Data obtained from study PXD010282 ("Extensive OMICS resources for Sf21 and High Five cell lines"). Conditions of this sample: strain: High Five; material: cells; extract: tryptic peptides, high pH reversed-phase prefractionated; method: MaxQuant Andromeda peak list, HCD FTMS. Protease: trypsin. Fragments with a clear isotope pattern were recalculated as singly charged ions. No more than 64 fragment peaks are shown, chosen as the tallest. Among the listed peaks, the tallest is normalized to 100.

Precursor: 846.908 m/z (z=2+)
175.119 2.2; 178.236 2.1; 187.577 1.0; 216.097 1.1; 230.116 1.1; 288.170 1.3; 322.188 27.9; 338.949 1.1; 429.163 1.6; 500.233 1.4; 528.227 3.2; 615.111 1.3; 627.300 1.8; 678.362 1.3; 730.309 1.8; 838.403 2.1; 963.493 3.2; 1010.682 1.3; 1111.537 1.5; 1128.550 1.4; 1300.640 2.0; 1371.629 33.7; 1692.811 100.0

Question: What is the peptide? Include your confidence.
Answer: SQNERDWVLQDFR
Certainty: very strong, 99%

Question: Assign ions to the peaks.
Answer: [(175.119, "y1+"), (322.188, "y2+"), (678.362, "y5+"), (963.493, "y7+"), (216.097, "b2+"), (730.309, "b6+"), (1128.550, "b9+"), (1371.629, "b11+"), (838.403, "parent-NH3++"), (1692.811, "parent+")]

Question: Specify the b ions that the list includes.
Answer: b2, b6, b9 and b11.

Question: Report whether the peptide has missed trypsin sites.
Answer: Yes, 1; the enzyme did not cut after R5.

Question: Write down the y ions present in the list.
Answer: y1, y2, y5 and y7.

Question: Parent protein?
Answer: RNA helicase (LOC118273073, A0A9R0D9X5, Spodoptera frugiperda), residues 390 to 402 (other genes whose proteins hold it: 1).